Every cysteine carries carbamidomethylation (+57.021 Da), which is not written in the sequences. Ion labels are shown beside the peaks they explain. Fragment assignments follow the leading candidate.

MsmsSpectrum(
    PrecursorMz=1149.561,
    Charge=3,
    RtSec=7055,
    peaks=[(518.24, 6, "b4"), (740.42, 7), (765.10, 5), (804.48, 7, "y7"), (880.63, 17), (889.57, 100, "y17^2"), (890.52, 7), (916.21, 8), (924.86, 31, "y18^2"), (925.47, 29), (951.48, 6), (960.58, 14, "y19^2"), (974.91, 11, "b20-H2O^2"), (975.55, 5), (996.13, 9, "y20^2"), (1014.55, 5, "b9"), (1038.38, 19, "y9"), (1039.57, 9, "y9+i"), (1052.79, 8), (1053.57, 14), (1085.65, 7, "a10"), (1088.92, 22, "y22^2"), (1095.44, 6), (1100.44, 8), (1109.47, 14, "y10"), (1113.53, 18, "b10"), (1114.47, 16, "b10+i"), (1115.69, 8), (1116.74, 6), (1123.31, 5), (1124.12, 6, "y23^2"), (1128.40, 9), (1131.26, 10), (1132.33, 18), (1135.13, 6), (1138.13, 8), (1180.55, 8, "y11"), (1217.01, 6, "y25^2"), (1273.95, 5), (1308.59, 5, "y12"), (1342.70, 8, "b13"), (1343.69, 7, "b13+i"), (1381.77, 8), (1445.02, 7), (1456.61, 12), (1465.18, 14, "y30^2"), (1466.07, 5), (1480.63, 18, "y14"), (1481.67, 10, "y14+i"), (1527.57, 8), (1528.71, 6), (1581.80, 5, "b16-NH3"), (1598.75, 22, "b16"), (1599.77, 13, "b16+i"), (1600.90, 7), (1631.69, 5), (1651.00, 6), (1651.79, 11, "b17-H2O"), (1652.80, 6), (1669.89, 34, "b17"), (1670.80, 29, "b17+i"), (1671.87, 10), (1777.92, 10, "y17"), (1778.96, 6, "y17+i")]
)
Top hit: EFIQPASQLVSAANAAAPTVGDQAASM(+15.99)NMNQAVK
Match probability: 0.85
Not ruled out: EFIQPASQLVSAANAAAPTVGDQAASMNM(+15.99)NQAVK, 0.10
Same sequence; the site is what is uncertain.
Chemical formula: C145H236N42O51S2; Calculated monoisotopic mass: 3445.6606 Da; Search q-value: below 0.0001; Precursor neutral mass: 3445.661 Da; Order not shown by the fragments: E1-Q4, P5-L9, P18-V20, G21-D22, S26-M27, N28-K34

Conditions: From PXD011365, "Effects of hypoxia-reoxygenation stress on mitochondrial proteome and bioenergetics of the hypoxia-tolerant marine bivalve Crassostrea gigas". Source organism: Magallana gigas. Sample conditions: material: gill mitochondria; extract: phosphoprotein-enriched mitochondrial proteins. Digestion: trypsin. Fragmented by CID. The fragment scans are low resolution (about ±0.5 m/z).